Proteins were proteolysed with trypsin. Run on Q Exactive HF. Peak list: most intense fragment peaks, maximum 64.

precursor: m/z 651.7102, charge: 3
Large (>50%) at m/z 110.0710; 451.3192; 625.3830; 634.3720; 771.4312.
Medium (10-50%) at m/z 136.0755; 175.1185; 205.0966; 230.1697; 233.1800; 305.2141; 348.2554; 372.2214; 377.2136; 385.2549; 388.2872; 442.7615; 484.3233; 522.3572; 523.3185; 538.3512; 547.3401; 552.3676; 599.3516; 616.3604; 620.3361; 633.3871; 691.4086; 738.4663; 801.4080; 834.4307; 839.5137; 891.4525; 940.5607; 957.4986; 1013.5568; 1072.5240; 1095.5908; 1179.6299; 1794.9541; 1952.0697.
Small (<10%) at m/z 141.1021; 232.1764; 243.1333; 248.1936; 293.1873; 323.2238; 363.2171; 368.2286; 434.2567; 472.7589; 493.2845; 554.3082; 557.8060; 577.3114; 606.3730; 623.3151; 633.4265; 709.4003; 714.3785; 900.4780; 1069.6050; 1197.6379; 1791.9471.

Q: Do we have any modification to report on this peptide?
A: Yes - a TMTpro tag on the N-terminus and a TMTpro tag on K12.

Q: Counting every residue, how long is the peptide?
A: Length: 12 residues.

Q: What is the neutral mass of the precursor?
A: (m/z − 1.00728) × 3 = 1952.109 Da.

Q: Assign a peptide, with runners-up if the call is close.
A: (tmtpro)-ELSHLETTISSK(tmtpro)
Est. probability: 99%

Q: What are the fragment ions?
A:
451.3192	y1
538.3512	y2
625.3830	y3
738.4663	y4
839.5137	y5
940.5607	y6
1069.6050	y7
434.2567	b1
547.3401	b2
634.3720	b3
771.4312	b4
442.7615	b5^2
1013.5568	b6
557.8060	b7^2
616.3604	b3-H2O
377.2136	b4-H2O^2
1197.6379	b8-H2O
606.3730	a3
243.1333	int LE
110.0710	immonium H
305.2141	intact tag

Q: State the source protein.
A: Tyrosine-protein phosphatase non-receptor type substrate 1 (Sirpa, P97710), residues 192 to 203.

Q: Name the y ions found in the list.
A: y1, y2, y3, y4, y5, y6 and y7.

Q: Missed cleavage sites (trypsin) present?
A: Count: 0.